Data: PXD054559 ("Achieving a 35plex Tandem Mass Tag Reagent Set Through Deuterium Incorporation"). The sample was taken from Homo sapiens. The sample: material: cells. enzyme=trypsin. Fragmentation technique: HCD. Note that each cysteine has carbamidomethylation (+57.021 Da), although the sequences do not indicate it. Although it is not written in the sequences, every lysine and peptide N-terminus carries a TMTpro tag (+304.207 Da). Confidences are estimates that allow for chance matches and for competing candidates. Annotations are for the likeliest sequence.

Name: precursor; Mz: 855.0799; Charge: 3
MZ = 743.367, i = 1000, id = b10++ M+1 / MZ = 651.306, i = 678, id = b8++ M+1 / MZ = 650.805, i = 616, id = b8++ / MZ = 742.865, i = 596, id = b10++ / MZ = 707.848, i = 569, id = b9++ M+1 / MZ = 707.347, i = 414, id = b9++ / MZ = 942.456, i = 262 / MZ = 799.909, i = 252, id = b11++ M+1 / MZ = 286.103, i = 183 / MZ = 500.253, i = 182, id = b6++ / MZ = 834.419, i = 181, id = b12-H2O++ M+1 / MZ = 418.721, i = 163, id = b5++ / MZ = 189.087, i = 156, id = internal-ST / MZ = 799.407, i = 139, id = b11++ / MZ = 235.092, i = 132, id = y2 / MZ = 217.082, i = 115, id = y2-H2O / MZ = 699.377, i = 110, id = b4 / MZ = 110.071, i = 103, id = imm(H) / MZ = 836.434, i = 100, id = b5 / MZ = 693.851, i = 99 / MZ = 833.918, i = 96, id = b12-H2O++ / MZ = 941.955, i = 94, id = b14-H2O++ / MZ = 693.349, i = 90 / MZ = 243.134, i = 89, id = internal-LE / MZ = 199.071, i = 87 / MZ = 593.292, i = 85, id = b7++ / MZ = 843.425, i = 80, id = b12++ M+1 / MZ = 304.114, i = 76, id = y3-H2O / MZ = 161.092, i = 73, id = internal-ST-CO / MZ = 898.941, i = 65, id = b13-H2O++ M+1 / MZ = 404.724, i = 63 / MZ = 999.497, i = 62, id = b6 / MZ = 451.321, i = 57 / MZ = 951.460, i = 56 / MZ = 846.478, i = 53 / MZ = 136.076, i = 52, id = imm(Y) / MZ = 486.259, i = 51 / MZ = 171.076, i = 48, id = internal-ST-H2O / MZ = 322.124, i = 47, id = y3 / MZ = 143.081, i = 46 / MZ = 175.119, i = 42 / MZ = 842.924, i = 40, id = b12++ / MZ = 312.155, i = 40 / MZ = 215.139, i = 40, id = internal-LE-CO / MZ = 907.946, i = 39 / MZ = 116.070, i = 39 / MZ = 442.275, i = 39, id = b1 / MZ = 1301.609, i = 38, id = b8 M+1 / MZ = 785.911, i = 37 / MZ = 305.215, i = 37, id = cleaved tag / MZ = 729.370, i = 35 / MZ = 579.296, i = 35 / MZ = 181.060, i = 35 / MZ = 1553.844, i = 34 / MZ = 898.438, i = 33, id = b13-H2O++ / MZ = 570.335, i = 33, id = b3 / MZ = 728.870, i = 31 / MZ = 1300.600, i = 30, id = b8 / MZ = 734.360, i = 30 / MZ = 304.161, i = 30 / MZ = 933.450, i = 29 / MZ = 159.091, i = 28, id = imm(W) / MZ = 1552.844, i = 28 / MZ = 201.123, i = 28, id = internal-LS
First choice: HGAEHYWDLALSESVLESTD (near certain)
Modifications: only the fixed ones | Molecular formula: C107[13C]7H168N26[15N]2O39 | Error: -0.8 ppm | Bonds covered: 13 of 19 | Species: Homo sapiens | Neutral mass: 2562.218 Da | Order taken from the database: G2-A3, E13-E17, T19-D20